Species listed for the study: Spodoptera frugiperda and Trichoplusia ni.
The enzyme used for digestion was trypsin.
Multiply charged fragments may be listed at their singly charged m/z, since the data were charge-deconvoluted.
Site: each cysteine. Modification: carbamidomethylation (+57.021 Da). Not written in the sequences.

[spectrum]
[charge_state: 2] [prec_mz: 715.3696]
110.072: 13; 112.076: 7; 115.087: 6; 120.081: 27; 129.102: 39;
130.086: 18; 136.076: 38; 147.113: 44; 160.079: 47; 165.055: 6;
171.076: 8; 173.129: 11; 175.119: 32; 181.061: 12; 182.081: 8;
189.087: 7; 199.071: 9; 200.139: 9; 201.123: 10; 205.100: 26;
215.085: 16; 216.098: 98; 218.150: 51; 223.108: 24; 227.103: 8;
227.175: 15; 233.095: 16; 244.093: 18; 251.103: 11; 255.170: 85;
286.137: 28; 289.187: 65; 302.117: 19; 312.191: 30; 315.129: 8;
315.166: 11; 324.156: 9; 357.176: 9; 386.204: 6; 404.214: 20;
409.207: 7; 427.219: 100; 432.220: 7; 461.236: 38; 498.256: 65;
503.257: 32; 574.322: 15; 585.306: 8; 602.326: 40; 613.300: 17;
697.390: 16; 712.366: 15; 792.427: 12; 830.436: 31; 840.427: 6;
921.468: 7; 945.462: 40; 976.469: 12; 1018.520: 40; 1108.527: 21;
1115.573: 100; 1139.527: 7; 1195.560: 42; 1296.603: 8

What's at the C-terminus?
Lysine, written K.

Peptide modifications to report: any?
No, there is none to report.

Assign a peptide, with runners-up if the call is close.
SQVPPEFAAVQEK
How sure: 99%

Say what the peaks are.
- y1, 147.113
- y3, 404.214
- y5, 574.322
- y7, 792.427
- y8, 921.468
- y8 2+, 461.236
- y9, 1018.520
- y10, 1115.573
- b2, 216.098
- b3, 315.166
- y1-H2O, 129.102
- y1-NH3, 130.086
- y3-H2O, 386.204
- b2-NH3, 199.071
- PPE internal, 324.156
- VQE internal, 357.176
- PPEFAA internal, 613.300
- imm F, 120.081

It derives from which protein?
SFRICE_013274 (SFRICE_013274, A0A2H1WMB0, Spodoptera frugiperda), residues 3471 to 3483; the same sequence is also encoded elsewhere (other genes: 2).

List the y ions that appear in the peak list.
y1, y3, y5, y7, y8, y9 and y10.

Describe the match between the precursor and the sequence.
The error is -0.2 ppm relative to the theoretical m/z of 715.3697.

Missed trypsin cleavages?
Missed cleavages: none.